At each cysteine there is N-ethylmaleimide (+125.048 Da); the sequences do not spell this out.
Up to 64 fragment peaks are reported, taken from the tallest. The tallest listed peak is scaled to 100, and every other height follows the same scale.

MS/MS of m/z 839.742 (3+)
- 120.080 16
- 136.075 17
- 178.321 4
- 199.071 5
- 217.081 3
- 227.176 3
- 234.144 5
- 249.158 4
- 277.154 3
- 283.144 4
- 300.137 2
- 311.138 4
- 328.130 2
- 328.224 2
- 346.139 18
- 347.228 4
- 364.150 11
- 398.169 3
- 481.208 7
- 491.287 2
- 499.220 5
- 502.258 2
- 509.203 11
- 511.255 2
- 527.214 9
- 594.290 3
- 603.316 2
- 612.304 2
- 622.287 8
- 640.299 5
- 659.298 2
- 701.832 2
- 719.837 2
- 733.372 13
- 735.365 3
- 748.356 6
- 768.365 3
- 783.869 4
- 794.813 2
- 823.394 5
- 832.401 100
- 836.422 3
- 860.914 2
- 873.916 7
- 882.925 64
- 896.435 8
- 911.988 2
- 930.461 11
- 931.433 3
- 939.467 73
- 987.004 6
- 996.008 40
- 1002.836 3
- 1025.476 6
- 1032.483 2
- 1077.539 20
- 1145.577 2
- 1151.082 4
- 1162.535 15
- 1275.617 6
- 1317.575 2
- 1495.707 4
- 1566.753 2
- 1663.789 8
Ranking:
  ESFYILTPAGYLHEYPSSDLSK (high, 99%)
PTMs: none; Monoisotopic mass: 2516.2111 Da; Explained intensity: 92%; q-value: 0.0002; Stretches of unproven order: E1-S2, P16-D19, S21-K22
Ions assigned: {"120.080": "imm(F)", "136.075": "imm(Y)", "199.071": "b2-H2O", "217.081": "b2", "227.176": "int(IL)", "234.144": "y2", "249.158": "int(YI-CO)", "277.154": "int(YI)", "283.144": "int(FY-CO)", "311.138": "int(FY)", "328.224": "int(ILT)", "346.139": "b3-H2O", "347.228": "y3", "364.150": "b3", "398.169": "int(SFY)", "491.287": "int(YILT)", "499.220": "a4", "509.203": "b4-H2O", "511.255": "int(SFYI)", "527.214": "b4", "612.304": "a5", "622.287": "b5-H2O", "640.299": "b5", "719.837": "y12++", "733.372": "y7", "735.365": "b6-H2O", "748.356": "y13++", "783.869": "y14++", "823.394": "y15-H2O++", "832.401": "y15++", "836.422": "b7-H2O", "873.916": "y16-H2O++", "882.925": "y16++", "896.435": "y8", "930.461": "y17-H2O++", "939.467": "y17++", "987.004": "y18-H2O++", "996.008": "y18++", "1025.476": "y9", "1077.539": "y19++", "1151.082": "y20++", "1162.535": "y10", "1275.617": "y11", "1495.707": "y13", "1566.753": "y14", "1663.789": "y15"}

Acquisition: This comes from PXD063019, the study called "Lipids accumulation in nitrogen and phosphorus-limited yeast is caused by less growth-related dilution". Species in the dataset: Yarrowia lipolytica and Rhodotorula toruloides. Conditions of this sample: strain: IFO0880; material: cells; method: label-free data-dependent acquisition, Orbitrap Fusion Lumos. Proteins were subjected to digestion with trypsin. For these spectra the fragmentation method was HCD.